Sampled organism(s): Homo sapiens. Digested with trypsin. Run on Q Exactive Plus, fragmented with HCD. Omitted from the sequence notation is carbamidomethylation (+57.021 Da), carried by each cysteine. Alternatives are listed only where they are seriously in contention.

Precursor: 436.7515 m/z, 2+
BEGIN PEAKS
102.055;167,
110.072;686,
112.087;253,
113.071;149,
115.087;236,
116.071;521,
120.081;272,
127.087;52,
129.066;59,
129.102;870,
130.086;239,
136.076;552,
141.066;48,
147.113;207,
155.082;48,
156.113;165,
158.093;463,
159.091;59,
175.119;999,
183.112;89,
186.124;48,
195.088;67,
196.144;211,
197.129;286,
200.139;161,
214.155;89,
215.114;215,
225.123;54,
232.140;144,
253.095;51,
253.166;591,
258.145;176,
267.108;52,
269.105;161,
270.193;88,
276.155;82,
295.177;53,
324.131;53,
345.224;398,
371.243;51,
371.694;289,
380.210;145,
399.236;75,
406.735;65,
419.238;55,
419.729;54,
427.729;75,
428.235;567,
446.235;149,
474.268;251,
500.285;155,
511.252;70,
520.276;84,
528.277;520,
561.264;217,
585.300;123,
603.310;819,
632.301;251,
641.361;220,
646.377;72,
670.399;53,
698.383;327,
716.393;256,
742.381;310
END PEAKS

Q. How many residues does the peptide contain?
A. Residue count: 7.

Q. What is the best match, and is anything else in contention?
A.
#1 LREELGR, 0.95

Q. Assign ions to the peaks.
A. 175.119: y1, 603.310: y5, 253.166: b2-NH3, 428.235: parent-NH3 2+, 528.277: b4, 158.093: y1-NH3, 345.224: y3, 698.383: b6, 742.381: y6-NH3, 371.694: y6-NH3 2+, 112.087: Imm-R-NH3, 474.268: y4, 641.361: b5, 215.114: y2-NH3, 102.055: Imm-E, 500.285: a4, 380.210: y6 2+, 232.140: y2, 585.300: y5-H2O, 270.193: b2, 399.236: b3, 511.252: b4-NH3, 371.243: a3

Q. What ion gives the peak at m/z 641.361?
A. Peak at m/z 641.361, assigned b5: the first 5 residues (LREEL), charge 1+.

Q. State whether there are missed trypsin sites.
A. Missed cleavages: 1; C-terminal to R2.

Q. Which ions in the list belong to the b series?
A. b2, b3, b4, b5 and b6.

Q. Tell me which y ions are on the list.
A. y1, y2, y3, y4, y5 and y6.